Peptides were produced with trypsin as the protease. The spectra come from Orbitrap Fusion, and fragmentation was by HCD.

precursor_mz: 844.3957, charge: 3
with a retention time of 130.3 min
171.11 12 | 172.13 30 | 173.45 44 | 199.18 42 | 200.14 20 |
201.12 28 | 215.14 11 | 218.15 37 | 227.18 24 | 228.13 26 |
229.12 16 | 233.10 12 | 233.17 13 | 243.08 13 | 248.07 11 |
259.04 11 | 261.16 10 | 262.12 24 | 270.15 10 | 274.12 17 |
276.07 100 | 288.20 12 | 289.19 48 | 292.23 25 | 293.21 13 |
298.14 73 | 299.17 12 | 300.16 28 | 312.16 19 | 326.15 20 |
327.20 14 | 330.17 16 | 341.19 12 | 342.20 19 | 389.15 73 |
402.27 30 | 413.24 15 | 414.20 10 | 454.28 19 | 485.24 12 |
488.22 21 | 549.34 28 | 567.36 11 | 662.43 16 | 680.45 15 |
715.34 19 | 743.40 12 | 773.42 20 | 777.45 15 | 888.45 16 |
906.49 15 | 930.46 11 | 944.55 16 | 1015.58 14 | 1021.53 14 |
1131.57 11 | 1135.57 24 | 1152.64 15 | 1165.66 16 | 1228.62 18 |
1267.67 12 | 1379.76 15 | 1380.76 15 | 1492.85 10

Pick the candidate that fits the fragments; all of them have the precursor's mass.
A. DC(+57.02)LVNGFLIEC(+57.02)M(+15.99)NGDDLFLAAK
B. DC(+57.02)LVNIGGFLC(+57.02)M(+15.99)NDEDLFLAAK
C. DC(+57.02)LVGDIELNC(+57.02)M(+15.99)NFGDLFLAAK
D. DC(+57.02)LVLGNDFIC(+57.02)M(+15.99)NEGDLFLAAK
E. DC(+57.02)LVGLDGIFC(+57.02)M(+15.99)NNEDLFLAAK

Select B (DC(+57.02)LVNIGGFLC(+57.02)M(+15.99)NDEDLFLAAK).

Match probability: 99%
Fragment annotation: 218.15 [y2], 289.19 [y3], 402.27 [y4], 549.34 [y5], 662.43 [y6], 777.45 [y7], 906.49 [y8], 1021.53 [y9], 1135.57 [y10], 276.07 [b2], 389.15 [b3], 488.22 [b4], 715.34 [b6], 200.14 [y2-18], 201.12 [y2-17], 248.07 [a2], 228.13 [internal IGG], 262.12 [internal GGF], 327.20 [internal LVN]